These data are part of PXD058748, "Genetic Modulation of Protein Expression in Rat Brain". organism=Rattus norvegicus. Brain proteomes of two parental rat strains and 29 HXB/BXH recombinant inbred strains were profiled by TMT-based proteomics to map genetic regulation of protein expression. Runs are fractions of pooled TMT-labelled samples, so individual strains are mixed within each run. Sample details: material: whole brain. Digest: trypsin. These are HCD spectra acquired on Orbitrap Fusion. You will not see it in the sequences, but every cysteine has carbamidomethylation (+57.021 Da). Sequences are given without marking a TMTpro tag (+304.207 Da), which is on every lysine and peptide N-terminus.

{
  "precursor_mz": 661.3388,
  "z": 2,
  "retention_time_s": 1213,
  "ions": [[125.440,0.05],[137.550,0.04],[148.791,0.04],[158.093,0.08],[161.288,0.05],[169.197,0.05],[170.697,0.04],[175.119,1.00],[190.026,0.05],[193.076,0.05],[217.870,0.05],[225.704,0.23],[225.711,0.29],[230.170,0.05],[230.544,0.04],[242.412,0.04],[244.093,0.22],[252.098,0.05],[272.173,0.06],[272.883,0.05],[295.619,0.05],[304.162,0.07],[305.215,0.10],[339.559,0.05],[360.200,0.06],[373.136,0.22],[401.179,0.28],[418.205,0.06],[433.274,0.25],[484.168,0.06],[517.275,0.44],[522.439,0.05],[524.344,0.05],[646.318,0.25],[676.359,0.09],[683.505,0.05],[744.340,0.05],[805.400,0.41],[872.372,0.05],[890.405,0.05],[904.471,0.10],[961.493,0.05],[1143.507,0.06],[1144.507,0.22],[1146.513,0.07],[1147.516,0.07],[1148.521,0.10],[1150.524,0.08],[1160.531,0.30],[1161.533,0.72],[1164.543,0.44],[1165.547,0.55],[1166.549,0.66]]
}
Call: QNEEVNER
Match probability: 0.99
Next best: none found
Modified residues: only the fixed ones
Molecular formula: C47[13C]7H89N15[15N]2O21
Calculated mass: 1320.6594 Da
Precursor mass error: +2.7 ppm
Explained intensity: 40%
Backbone bonds with an ion: 6 of 7
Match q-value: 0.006
Protein match: Formin homology 2 domain containing 3 (Fhod3, F1LRX2)
Precursor neutral mass: 1320.663 Da
Fragment matches: y1 at 175.119, y2 at 304.162, y3 at 418.205, y4 at 517.275, y5 at 646.318, b1 at 433.274, b3 at 676.359, b4 at 805.400, b5 at 904.471, y1-NH3 at 158.093, y3-NH3 at 401.179, y7-NH3 at 872.372, int NEE at 373.136, cleaved tag at 305.215